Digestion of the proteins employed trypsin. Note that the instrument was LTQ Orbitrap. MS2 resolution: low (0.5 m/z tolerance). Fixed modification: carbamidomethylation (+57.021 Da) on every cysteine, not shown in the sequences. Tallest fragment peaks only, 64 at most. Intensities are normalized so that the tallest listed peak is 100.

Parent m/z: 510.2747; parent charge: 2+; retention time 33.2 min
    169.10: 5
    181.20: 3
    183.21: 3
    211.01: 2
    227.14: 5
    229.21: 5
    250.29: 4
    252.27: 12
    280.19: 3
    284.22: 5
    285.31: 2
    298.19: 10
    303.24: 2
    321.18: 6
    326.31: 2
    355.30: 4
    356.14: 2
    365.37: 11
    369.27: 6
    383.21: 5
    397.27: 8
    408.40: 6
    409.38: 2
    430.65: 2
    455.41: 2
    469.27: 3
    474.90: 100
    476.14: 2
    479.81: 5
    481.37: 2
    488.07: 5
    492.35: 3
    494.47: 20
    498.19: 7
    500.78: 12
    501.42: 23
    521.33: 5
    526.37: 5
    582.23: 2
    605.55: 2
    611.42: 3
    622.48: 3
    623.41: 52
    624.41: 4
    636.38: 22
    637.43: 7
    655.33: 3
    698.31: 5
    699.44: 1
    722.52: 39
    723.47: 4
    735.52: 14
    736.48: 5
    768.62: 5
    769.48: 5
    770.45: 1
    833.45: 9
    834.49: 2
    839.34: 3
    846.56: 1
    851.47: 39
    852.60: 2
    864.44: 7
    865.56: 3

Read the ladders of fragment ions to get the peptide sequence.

With m/z 510.2747 and charge 2+, the precursor has a neutral mass of 1018.535 Da.

Series: y; read from: C-terminus; start: water plus a proton (19.018):
y? 181.20: +162.18 = a gap of unknown composition
y? 252.27: +71.07 = A
y? 365.37: +113.10 = L/I
y? 494.47: +129.10 = E
y? 623.41: +128.94 = E
y? 722.52: +99.11 = V
y? 851.47: +128.95 = E
Subtract the last y ion from the whole peptide (MH+): 168.07 = maybe A + P; order not shown

b fragments, read from the N-terminus, starting with one proton (1.007):
b2 169.10: +168.09 = maybe A + P; order not shown
b3 298.19: +129.09 = E
b4 397.27: +99.08 = V
b5 526.37: +129.10 = E
b6 655.33: +128.96 = E
The last b ion falls 346.20 short of MH+ minus water, which corresponds to maybe C(+57.02) + W; order not shown

Result: (168.09 Da)EVEELA(162.18 Da), incomplete where a mass is shown. Each L may be isoleucine.

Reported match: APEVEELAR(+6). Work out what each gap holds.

AP accounts for the 168.09 gap (calc. 168.090).
R(+6) accounts for the 162.18 gap (calc. 162.121).
Calculated mass 1018.539 Da; observed 1018.535 Da.

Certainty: 99%
Fragment ions: {"169.10": "b2", "181.20": "y1", "252.27": "y2", "280.19": "b3-H2O", "298.19": "b3", "365.37": "y3", "369.27": "a4", "397.27": "b4", "474.90": "y8++", "494.47": "y4", "501.42": "precursor-H2O++", "526.37": "b5", "623.41": "y5", "624.41": "y5 13C", "655.33": "b6", "722.52": "y6", "723.47": "y6 13C", "833.45": "y7-H2O", "851.47": "y7", "852.60": "y7 13C"}